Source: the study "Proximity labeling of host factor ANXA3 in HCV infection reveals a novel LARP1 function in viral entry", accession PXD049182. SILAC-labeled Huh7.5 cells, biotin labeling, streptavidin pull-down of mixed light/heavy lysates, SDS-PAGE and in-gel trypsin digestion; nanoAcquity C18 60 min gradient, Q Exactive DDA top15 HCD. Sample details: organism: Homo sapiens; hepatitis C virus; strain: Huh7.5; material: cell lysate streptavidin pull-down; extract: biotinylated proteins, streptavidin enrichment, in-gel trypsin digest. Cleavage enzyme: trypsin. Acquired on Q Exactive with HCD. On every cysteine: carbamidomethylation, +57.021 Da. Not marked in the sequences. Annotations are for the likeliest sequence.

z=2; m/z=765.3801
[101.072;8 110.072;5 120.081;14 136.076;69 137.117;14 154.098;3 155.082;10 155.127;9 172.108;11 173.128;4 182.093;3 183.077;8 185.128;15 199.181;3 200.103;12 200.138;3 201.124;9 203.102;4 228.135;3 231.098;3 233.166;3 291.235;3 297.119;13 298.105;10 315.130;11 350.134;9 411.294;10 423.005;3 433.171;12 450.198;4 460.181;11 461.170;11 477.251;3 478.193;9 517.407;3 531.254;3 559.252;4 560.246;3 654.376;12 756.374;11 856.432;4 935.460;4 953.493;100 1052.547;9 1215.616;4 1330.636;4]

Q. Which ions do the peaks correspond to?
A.
- a1, 101.072
- immonium Y, 136.076
- a2, 172.108
- b2-H2O, 182.093
- b2-NH3, 183.077
- y1, 185.128
- b2, 200.103
- b3-H2O, 297.119
- b3-NH3, 298.105
- b3, 315.130
- internal ADY, 350.134
- y3, 411.294
- a4, 450.198
- b4-H2O, 460.181
- b4-NH3, 461.170
- y8 2+, 477.251
- b4, 478.193
- b5-H2O, 559.252
- b5-NH3, 560.246
- y5, 654.376
- parent-H2O 2+, 756.374
- y7, 856.432
- y8, 953.493
- y9, 1052.547
- y10, 1215.616
- y11, 1330.636

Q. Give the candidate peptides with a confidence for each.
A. QADYVPSDQDLLR(+10)
Assignment confidence: almost certain

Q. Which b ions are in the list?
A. b2, b3 and b4.

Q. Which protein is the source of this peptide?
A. Guanine nucleotide-binding protein G(s) subunit alpha isoforms short (GNAS, P63092, Homo sapiens), residues 187 to 199.

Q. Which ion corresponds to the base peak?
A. m/z 953.493 is identified as y8, representing the last 8 residues (PSDQDLLR), charge 1+.

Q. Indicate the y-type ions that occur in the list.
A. y1, y3, y5, y7, y8, y9, y10 and y11.